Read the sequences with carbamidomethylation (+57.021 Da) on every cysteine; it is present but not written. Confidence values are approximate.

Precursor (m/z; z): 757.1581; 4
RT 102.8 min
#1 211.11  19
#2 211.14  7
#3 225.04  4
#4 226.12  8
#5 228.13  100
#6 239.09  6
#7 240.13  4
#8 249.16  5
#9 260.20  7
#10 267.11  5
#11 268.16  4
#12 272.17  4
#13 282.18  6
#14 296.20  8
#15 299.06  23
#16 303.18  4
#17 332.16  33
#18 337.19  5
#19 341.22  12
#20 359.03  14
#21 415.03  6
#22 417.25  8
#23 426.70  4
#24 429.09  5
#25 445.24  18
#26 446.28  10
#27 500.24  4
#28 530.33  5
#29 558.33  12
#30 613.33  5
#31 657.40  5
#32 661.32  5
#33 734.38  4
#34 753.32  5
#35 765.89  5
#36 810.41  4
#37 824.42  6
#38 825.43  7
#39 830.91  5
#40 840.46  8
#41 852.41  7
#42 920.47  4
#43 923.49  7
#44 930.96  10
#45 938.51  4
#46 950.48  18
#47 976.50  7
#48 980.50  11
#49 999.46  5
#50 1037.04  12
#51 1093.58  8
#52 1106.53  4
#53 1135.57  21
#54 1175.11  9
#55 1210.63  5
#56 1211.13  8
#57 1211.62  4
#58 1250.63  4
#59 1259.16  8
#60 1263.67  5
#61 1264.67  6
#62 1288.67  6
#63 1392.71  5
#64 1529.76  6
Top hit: INLPAPAYLLVSLMHEKPDVNTYWIK
Certainty: very high
PTMs: none; Theoretical neutral mass: 3024.6147 Da; Error: -3.8 ppm; Share of listed intensity explained: 65%; Bond coverage: 18 of 25; Neutral mass: 3024.603 Da
Assignments: 211.11 (b_2-NH3); 211.14 (LP internal); 228.13 (b_2); 240.13 (APA internal); 260.20 (y_2); 267.11 (HE internal); 282.18 (LPA internal); 332.16 (PAY internal); 337.19 (PAPA internal); 341.22 (b_3); 445.24 (PAYL internal); 446.28 (y_3); 558.33 (PAYLL internal); 613.33 (PAPAYL internal); 824.42 (y_6); 830.91 (y_13++); 840.46 (b_8); 923.49 (y_7); 930.96 (y_15++); 980.50 (y_16++); 1037.04 (y_17++); 1093.58 (y_18++); 1135.57 (y_9); 1175.11 (y_19++); 1210.63 (y_20++); 1211.13 (y_20++ 13C); 1250.63 (y_21-NH3++); 1259.16 (y_21++); 1263.67 (y_10); 1264.67 (y_10 13C); 1392.71 (y_11); 1529.76 (y_12)

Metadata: Organism: Nitrospira moscoviensis. Recorded for this sample: run type: fraction series; strain: M-1; genome: NZ_CP011801.1; material: cells; medium: NOB mineral salts medium with nitrite; setting: membrane bioreactor, steady state; extract: soluble protein fraction, high pH reversed-phase fractionated; fraction: high pH fraction 8. Digestion of the proteins employed trypsin. Source instrument: Q Exactive.